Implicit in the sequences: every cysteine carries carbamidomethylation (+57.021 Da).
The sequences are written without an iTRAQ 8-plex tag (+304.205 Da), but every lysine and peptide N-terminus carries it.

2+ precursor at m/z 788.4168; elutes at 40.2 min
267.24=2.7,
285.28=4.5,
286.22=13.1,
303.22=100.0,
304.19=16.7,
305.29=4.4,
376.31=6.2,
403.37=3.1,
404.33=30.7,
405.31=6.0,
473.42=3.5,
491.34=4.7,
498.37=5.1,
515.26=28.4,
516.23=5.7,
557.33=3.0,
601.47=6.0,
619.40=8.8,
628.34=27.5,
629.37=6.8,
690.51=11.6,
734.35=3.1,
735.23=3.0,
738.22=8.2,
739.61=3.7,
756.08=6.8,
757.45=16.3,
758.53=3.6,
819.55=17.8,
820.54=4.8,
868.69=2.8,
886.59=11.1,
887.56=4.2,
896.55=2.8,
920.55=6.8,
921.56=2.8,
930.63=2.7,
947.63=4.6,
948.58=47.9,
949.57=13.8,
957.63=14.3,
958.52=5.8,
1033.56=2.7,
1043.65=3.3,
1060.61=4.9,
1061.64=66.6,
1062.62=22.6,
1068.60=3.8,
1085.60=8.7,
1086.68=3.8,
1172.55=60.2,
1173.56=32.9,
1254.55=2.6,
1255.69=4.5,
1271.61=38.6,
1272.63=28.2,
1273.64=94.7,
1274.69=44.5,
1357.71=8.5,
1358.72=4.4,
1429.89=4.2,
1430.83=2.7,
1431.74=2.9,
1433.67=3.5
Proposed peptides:
#1 VSQAEEIPDQR [0.99]
Theoretical neutral mass: 1574.8207 Da
Protein: Calmodulin-regulated spectrin-associated protein 1 (Camsap1, D3Z8E6)
Stretches of unproven order: P8-D9, Q10-R11
Matched peaks: 303.22 y2; 515.26 y4; 628.34 y5; 757.45 y6; 886.59 y7; 957.63 y8; 1085.60 y9; 1172.55 y10; 404.33 b1; 491.34 b2; 619.40 b3; 690.51 b4; 819.55 b5; 948.58 b6; 1061.64 b7; 1273.64 b9; 285.28 y2-H2O; 286.22 y2-NH3; 498.37 y4-NH3; 1068.60 y9-NH3; 473.42 b2-H2O; 601.47 b3-H2O; 930.63 b6-H2O; 1043.65 b7-H2O; 1255.69 b9-H2O; 376.31 a1; 920.55 a6; 405.31 b1 13C; 516.23 y4 13C; 629.37 y5 13C; 758.53 y6 13C; 820.54 b5 13C; 887.56 y7 13C; 949.57 b6 13C; 958.52 y8 13C; 1062.62 b7 13C; 1086.68 y9 13C; 1173.56 y10 13C; 1274.69 b9 13C

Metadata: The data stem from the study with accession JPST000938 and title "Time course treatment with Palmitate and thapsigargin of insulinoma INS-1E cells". Sample: Rattus rattus. Recorded for this sample: material: INS-1E insulinoma cells; strain: INS-1E. Proteins were cut into peptides with trypsin. The fragmentation method was CID, and the measurements were made on LTQ Orbitrap Velos. Expect fragment mass errors of up to 0.5 m/z.